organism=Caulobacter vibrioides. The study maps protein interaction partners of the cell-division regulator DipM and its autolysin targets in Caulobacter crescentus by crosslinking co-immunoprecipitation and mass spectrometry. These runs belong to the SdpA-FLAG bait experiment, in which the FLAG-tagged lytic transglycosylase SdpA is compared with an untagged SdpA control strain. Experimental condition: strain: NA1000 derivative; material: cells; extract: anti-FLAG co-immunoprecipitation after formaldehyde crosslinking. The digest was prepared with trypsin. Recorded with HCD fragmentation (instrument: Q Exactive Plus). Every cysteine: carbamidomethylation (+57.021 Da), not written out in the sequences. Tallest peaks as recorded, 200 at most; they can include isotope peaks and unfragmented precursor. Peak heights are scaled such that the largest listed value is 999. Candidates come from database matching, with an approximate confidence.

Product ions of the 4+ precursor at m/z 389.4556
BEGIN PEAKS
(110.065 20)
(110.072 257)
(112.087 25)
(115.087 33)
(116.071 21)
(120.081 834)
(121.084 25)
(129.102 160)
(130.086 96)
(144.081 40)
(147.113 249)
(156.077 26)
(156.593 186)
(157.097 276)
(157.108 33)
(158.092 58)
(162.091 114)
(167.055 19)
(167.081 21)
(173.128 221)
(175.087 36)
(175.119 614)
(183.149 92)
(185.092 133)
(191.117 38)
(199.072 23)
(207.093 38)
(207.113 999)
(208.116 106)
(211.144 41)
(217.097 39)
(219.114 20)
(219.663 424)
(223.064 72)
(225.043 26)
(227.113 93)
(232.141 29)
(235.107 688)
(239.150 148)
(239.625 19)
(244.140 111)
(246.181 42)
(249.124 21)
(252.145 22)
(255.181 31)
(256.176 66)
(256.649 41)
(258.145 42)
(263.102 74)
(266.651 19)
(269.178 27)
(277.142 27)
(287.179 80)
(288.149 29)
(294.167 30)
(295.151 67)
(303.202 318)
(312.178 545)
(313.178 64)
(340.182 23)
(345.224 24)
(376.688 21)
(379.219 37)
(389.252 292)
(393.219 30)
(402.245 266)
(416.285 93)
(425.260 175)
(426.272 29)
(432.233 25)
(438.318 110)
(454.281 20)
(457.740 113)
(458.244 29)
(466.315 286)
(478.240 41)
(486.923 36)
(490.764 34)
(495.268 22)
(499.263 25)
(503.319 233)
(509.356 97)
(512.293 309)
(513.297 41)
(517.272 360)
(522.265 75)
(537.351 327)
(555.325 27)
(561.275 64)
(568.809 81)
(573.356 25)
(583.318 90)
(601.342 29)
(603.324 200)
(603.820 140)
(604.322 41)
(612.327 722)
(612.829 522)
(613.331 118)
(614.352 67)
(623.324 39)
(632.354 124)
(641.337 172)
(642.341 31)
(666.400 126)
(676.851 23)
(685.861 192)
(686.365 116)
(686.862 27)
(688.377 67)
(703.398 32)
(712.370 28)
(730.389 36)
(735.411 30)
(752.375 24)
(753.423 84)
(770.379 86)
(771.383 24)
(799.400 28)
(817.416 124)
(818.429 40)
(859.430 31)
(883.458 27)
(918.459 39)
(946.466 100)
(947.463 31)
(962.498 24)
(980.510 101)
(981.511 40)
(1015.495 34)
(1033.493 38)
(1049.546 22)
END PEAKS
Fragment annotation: 110.072 (imm. H) | 112.087 (imm. R-NH3) | 120.081 (imm. F) | 121.084 (imm. F iso1) | 156.593 (y2++) | 157.097 (a2+) | 157.108 (y1-H2O+) | 158.092 (y1-NH3+) | 167.081 (b2-H2O+) | 175.119 (y1+) | 183.149 (int(PL-CO)) | 185.092 (b2+) | 207.113 (int(SF-CO)) | 208.116 (int(SF-CO) iso1) | 211.144 (int(PL)) | 217.097 (int(SF-H2O)) | 235.107 (int(SF)) | 244.140 (int(SR)) | 256.649 (y4++) | 288.149 (b5++) | 294.167 (y2-H2O+) | 295.151 (y2-NH3+) | 312.178 (y2+) | 313.178 (y2+ iso1) | 376.688 (y6-H2O++) | 393.219 (b7++) | 425.260 (y3+) | 457.740 (b8++) | 458.244 (b8++ iso1) | 478.240 (int(SFSR)) | 490.764 (y8++) | 495.268 (y4-NH3+) | 512.293 (y4+) | 513.297 (y4+ iso1) | 522.265 (b9++) | 568.809 (y9++) | 603.324 (y10-H2O++) | 603.820 (y10-H2O++ iso1) | 604.322 (y10-H2O++ iso2) | 612.327 (y10++) | 612.829 (y10++ iso1) | 613.331 (y10++ iso2) | 623.324 (y5-H2O+) | 641.337 (y5+) | 642.341 (y5+ iso1) | 676.851 (y11-H2O++) | 685.861 (y11++) | 686.365 (y11++ iso1) | 686.862 (y11++ iso2) | 752.375 (y6-H2O+) | 770.379 (y6+) | 771.383 (y6+ iso1) | 883.458 (y7+) | 962.498 (y8-H2O+) | 980.510 (y8+) | 981.511 (y8+ iso1)
Putative IDs:
1. PSFSRPLEESLHR [firm]
Modifications: none
Matched intensity: 59%
Organism: Caulobacter vibrioides
Likely co-fragmented peptide: VRPLAESIGVK, charge 3, m/z 390.24; its peaks: 147.113 (y1+) | 246.181 (y2+) | 256.176 (b2+) | 303.202 (y3+) | 416.285 (y4+) | 466.315 (b4+) | 503.319 (y5+) | 537.351 (b5+) | 703.398 (y7+) | 753.423 (b7+)